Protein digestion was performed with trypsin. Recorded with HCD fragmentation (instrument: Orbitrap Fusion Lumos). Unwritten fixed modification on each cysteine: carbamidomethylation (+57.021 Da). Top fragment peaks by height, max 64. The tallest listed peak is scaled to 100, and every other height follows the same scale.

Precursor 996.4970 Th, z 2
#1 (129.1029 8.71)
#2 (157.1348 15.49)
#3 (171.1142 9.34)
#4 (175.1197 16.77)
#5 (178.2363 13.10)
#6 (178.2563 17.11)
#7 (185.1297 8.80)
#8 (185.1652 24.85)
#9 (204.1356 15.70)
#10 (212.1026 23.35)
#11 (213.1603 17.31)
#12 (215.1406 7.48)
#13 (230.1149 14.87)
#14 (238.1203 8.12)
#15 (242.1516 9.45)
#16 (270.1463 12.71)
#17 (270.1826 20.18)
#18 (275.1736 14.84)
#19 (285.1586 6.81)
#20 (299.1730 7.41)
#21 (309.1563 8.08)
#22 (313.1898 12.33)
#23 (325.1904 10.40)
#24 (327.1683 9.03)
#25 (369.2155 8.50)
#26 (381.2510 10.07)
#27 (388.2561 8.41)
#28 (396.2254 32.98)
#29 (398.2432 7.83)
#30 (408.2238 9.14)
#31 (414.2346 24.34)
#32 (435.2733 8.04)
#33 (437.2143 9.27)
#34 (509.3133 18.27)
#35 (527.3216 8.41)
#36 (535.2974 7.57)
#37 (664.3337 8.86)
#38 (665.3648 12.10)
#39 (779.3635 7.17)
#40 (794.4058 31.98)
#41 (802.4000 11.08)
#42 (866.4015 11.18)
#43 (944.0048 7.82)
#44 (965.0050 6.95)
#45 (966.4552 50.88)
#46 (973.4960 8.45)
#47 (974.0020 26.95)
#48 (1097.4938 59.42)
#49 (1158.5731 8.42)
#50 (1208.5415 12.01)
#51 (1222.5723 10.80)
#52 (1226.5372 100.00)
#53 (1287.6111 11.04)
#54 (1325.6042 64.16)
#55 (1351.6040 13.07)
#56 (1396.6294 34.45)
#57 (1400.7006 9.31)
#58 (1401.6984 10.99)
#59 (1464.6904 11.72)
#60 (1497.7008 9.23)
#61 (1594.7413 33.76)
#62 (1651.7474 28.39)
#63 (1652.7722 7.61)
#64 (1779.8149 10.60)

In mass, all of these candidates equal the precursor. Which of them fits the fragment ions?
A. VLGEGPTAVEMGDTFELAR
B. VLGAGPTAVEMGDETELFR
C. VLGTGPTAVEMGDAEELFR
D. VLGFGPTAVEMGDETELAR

The answer is B. Matches (b and y ions) = 4 for A, 16 for B, 5 for C and 4 for D.

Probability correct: 99%
Fragment ions:
y10	1226.5372
y11	1325.6042
y9	1097.4938
y8	966.4552
y12	1396.6294
y14	1594.7413
y6	794.4058
y15	1651.7474
a2	185.1652
b3	270.1826
b2	213.1603
y1	175.1197
int PTA	270.1463
y5	665.3648
y10-H2O	1208.5415
y17	1779.8149
int LGA	242.1516
int LG	171.1142
y13	1497.7008
int AGPT	327.1683
int PTAV	369.2155
y3	435.2733
b5	398.2432
b17-H2O	1652.7722
int LGAG	299.1730